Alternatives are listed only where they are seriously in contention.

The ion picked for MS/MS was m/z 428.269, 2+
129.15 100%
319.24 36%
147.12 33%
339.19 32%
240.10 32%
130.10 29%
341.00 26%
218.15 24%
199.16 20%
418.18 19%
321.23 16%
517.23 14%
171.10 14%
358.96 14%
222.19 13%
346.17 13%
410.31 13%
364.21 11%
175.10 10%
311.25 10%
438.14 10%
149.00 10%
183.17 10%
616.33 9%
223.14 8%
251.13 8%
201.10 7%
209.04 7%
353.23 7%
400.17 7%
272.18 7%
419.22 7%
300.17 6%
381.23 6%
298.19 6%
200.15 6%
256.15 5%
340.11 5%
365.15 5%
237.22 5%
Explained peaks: 147.12 (y(1) +K) | 218.15 (y(2) +A) | 319.24 (y(3) +T) | 418.18 (y(4) +V) | 517.23 (y(5) +V) | 616.33 (y(6) +V) | 240.10 (b(2) +(pyro)-QK) | 339.19 (b(3) +V) | 438.14 (b(4) +V) | 129.15 (y(1)-H2O) | 201.10 (y(2)-NH3) | 400.17 (y(4)-H2O) | 222.19 (b(2)-H2O) | 321.23 (b(3)-H2O) | 311.25 (a(3))
Peptide call: (pyro)-QKVVVTAK, probability 99%
Calculated mass: 854.5226 Da
Explained intensity: 59%
Bonds covered: 6 of 7
Protein's organism: Mus musculus
Neutral mass: 854.523 Da
Order taken from the database: Q1-K2

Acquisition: This one is from Mus musculus. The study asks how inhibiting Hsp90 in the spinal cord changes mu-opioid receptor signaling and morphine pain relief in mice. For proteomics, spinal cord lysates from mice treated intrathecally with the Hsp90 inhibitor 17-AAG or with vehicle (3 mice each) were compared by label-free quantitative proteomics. Experimental condition: material: spinal cord lysate; extract: SDS-PAGE gel slice, in-gel trypsin digest. The peptides were measured on Orbitrap Fusion Lumos. Fragment masses are of low resolution, good to about 0.5 m/z.